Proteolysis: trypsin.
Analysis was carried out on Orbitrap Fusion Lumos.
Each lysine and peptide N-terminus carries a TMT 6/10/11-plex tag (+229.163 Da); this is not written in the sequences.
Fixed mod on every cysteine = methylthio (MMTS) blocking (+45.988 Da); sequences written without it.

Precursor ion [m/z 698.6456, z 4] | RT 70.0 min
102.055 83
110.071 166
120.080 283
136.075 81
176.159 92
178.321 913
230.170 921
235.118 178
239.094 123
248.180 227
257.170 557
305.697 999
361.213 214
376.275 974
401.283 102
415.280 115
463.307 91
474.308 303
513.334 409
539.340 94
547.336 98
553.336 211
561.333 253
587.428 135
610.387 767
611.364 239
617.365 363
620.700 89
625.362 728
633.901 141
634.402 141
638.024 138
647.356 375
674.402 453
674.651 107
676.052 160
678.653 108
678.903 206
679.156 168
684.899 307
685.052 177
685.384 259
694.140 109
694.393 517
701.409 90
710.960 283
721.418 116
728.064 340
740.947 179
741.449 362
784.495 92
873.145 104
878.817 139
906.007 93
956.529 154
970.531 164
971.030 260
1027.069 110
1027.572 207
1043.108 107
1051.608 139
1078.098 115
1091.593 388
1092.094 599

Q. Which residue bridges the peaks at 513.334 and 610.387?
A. Gap 97.053: proline (P), residue mass 97.053.

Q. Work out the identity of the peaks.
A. y1 +K at 376.275, y2 +H at 513.334, y2 2+ at 257.170, y3 +P at 610.387, y3 2+ at 305.697, b1 +K at 587.428, b3 2+ +TI at 401.283, b6 2+ +FKD at 710.960, b6 3+ at 474.308, b7 2+ +F at 784.495, b8 2+ +Y(ph) at 906.007, b9 2+ +E at 970.531, b9 3+ at 647.356, b10 2+ +L at 1027.069, b10 3+ at 685.052, b11 2+ +E at 1091.593, b11 3+ at 728.064, y4-H2O at 721.418, y4-H2O 2+ at 361.213, prec-H2O 4+ at 694.140, prec-NH3 4+ at 694.393, PH internal at 235.118, immonium E at 102.055, immonium H at 110.071, immonium F at 120.080, immonium Y at 136.075, tag ion at 230.170, b10 3+ iso1 at 685.384, b9 2+ iso1 at 971.030, b10 2+ iso1 at 1027.572, b11 2+ iso1 at 1092.094

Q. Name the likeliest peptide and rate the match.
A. KTIFKDFY(ph)ELEPHK (99%)

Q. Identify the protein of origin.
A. Glycogen phosphorylase, muscle form (Pygm, Q9WUB3), residues 466 to 479 (not unique: other genes encoding it, 1).

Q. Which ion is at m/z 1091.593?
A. That peak, m/z 1091.593, is b11 2+: the first 11 residues (KTIFKDFYELE), charge 2+.

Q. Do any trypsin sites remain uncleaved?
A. 2 altogether: after K1 and K5.

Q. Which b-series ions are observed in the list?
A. b1, b3, b6, b7, b8, b9, b10 and b11.